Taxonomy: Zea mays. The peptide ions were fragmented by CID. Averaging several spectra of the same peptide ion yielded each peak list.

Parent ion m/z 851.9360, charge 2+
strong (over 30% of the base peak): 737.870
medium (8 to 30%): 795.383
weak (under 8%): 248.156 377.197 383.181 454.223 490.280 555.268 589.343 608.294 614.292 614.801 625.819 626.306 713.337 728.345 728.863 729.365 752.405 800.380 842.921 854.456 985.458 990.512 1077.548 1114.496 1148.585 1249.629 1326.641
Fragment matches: y2 = 248.156, y3 = 377.197, b4 = 383.181, b5 = 454.223, y4 = 490.280, b6 = 555.268, y5 = 589.343, b7-H2O = 608.294, b7 = 626.306, b8 = 713.337, b14^2 = 728.345, y14-H2O^2 = 728.863, y14-NH3^2 = 729.365, y14^2 = 737.870, y6 = 752.405, y15^2 = 795.383, parent-H2O^2 = 842.921, y8 = 990.512, y9 = 1077.548, b11 = 1114.496, y10 = 1148.585, y11 = 1249.629, b13 = 1326.641
Peptide matches:
  LDPGATASHTYVLETK: 99%
Calculated monoisotopic mass: 1701.8574 Da
Share of listed intensity explained: 94%